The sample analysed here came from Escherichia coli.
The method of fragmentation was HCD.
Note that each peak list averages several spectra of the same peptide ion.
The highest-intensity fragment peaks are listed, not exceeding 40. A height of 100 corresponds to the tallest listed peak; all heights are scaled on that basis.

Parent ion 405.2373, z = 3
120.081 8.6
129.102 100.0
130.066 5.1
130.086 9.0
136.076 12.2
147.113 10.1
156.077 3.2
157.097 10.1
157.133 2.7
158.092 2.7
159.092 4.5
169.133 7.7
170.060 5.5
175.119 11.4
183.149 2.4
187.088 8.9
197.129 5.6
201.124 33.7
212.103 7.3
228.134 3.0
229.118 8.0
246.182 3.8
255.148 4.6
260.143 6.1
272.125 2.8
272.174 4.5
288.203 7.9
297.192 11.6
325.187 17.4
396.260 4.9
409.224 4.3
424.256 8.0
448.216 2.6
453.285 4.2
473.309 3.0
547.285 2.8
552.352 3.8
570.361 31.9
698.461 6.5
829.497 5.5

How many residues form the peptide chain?
12 residues.

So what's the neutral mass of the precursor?
Take the m/z, subtract 1.00728, multiply what remains by 3, and you get 1212.690 Da.

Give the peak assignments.
147.113 y1 +K, 246.182 y2 +V, 473.309 y5 +GGL, 570.361 y6 +P, 698.461 y7 +K, 829.497 y8 +M, 157.097 b2 +GV, 272.125 b3 +D, 130.086 y1-NH3, 129.102 a2, 201.124 int(DI-CO), 212.103 int(PGG), 228.134 int(GGL), 229.118 int(DI), 260.143 int(MK), 325.187 int(PGGL), 424.256 int(PGGLV)

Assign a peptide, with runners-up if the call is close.
GVDIMKPGGLVK
Match confidence: 99%
Close rivals: nothing close

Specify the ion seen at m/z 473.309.
That's y5 at m/z 473.309, in other words the last 5 residues (GGLVK), charge 1+.

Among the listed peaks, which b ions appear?
b2 and b3.

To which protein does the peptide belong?
Cation/acetate symporter ActP (actP, P32705), residues 248 to 259.

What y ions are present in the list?
y1, y2, y5, y6, y7 and y8.